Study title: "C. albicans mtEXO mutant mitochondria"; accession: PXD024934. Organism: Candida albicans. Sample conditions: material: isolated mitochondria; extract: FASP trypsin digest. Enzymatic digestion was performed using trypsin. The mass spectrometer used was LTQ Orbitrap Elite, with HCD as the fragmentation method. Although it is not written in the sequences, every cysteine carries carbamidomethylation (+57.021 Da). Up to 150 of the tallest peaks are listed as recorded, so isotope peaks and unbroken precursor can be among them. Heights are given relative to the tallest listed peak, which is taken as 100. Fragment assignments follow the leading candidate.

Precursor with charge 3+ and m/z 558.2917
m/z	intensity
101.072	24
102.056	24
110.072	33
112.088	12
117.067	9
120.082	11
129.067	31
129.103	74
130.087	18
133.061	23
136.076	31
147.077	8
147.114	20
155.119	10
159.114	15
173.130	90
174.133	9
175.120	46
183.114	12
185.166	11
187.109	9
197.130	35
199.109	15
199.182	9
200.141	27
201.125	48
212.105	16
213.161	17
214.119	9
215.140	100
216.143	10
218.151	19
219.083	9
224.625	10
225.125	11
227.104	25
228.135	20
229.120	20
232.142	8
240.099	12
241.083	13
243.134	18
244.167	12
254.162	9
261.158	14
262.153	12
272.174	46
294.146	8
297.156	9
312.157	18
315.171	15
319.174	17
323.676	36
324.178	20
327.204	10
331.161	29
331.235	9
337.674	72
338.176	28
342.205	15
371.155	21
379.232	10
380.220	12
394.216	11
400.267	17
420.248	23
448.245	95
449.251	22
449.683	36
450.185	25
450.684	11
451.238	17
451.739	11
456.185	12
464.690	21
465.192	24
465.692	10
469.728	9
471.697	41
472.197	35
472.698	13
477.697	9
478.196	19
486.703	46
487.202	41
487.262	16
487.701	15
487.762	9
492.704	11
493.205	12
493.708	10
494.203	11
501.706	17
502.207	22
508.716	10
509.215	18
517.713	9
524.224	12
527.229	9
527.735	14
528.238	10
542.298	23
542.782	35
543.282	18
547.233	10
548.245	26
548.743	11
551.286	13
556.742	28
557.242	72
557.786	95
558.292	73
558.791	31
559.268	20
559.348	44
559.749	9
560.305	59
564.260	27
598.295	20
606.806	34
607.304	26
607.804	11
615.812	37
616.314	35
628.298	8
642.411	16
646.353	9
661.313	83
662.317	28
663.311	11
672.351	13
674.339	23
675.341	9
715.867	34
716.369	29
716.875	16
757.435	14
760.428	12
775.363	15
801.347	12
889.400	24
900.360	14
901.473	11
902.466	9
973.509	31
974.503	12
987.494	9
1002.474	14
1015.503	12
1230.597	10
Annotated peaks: {"175.120": "y1 +R", "272.174": "y2 +P", "400.267": "y3 +K", "642.411": "y5 +NK", "757.435": "y6 +D", "973.509": "y8 +SE", "487.262": "y8^2", "551.286": "y9^2 +Q", "1230.597": "y10 +E", "615.812": "y10^2", "672.351": "y11^2 +I", "715.867": "y12^2 +S", "243.134": "b2 +EI", "542.782": "y9-17^2", "606.806": "y10-18^2", "225.125": "b2-18", "312.157": "b3-18", "628.298": "b11-18^2", "102.056": "a1", "215.140": "a2", "558.292": "parent^3", "101.072": "Imm-Q", "112.088": "Imm-R-17", "216.143": "a2 iso1", "487.762": "y8^2 iso1", "543.282": "y9-17^2 iso1", "607.304": "y10-18^2 iso1", "607.804": "y10-18^2 iso2", "616.314": "y10^2 iso1", "716.369": "y12^2 iso1", "716.875": "y12^2 iso2"}
What it could be:
1. EISIEQSEDNKKPR, confident
Molecular formula: C69H117N21O27
Share of listed intensity explained: 24%
Cleavages seen: 10 of 13
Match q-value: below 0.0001
Protein match: non-specific serine/threonine protein kinase (PKH3, A0A1D8PPB9)
Residues: 781-794
Species: Candida albicans
Residues the ladder does not order: E1-I2, S7-E8, N10-K11
Probable co-eluting peptide: RPGHPEINNPNMSGR (3+, m/z 559.28): y2 232.142, b2 254.162, y3 319.174, b4 448.245, y5 564.260, y6 661.313, b6 674.339, y8 889.400, b9 1015.503